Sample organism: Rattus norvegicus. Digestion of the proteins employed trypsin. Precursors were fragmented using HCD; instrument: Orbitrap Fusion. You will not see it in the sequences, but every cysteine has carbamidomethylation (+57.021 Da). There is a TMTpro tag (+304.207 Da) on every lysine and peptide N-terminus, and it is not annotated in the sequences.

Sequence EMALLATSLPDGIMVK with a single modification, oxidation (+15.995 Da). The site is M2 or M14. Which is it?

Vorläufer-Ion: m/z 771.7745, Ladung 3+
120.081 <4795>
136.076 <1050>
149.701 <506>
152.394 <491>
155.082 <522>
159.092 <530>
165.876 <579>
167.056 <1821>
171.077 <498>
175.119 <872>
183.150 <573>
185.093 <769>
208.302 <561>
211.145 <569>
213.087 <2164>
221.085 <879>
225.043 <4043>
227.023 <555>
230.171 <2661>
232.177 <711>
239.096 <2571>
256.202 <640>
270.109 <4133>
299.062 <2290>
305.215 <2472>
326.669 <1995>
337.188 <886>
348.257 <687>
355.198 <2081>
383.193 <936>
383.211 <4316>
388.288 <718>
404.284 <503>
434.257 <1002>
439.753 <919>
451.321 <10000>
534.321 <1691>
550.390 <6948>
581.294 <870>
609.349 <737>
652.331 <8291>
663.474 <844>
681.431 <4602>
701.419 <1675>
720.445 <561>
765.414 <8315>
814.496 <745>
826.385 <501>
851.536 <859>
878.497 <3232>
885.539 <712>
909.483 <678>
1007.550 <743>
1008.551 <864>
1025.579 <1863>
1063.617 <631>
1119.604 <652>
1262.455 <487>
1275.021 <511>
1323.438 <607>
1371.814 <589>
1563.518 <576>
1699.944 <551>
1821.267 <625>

The modification is located at M2, i.e. EM[+15.9949]ALLATSLPDGIMVK. For b3 at 652.331, y3 at 681.431 and b4 at 765.414, M2 gives a match and placement on M14 gives none.

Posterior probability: 99%
Peaks accounted for:
- 451.32: y1
- 765.41: b4
- 652.33: b3
- 550.39: y2
- 681.43: y3
- 270.11: internal-PDG
- 878.50: b5
- 305.22: cleaved tag
- 213.09: internal-PD
- 701.42: b4-CH4SO
- 434.26: b1
- 383.19: internal-LPDG
- 581.29: b2
- 851.54: y5
- 185.09: internal-PD-CO
- 814.50: b5-CH4SO
- 885.54: b6-CH4SO
- 1119.60: b8-H2O
- 1063.62: y7
- 183.15: internal-LP-CO
- 211.15: internal-LP